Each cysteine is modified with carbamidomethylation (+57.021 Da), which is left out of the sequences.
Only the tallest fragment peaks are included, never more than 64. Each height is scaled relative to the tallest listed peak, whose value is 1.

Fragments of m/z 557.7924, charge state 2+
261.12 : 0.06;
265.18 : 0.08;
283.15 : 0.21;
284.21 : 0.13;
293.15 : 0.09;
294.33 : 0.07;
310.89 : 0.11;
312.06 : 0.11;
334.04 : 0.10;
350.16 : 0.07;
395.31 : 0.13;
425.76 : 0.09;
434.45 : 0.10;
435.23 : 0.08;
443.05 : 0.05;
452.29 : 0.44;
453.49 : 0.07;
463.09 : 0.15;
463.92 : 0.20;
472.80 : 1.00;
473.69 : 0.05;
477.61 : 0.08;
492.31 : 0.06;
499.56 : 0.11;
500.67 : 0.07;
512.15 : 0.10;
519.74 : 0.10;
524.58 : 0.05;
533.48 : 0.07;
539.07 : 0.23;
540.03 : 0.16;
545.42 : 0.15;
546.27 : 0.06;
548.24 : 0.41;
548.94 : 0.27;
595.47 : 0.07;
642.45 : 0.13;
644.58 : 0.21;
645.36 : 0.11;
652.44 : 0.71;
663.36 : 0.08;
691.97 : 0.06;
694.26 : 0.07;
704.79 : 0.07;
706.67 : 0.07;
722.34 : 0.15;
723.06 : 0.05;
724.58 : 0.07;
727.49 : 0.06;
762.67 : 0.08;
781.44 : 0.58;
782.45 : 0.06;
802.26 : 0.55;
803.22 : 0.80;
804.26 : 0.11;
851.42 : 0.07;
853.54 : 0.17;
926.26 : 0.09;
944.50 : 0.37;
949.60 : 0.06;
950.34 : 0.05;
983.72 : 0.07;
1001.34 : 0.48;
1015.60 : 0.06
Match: LGYESLGTFK, firm
Modifications: none
Formula: C52H79N11O16
Explained intensity: 42%
Cleavages seen: 7 of 9
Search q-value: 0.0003
Taxon: Oryza sativa
Residues whose order the peaks leave open: T8-K10
Fragment assignments: {"y5^2": 283.15, "y3": 395.31, "y4": 452.29, "y8-18^2": 463.92, "y8^2": 472.80, "p-18^2": 548.94, "y6": 652.44, "b6": 663.36, "y7": 781.44, "y7 M+1": 782.45, "y8": 944.50, "y9": 1001.34}

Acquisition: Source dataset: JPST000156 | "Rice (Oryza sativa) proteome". The material is from Oryza sativa. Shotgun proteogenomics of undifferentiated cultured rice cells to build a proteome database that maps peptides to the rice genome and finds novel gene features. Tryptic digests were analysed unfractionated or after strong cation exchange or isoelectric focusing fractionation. Experimental condition: material: undifferentiated cultured cells; extract: tryptic digest. Proteins were proteolysed with trypsin. The data come from LTQ Orbitrap. Expect fragment mass errors of up to 0.5 m/z.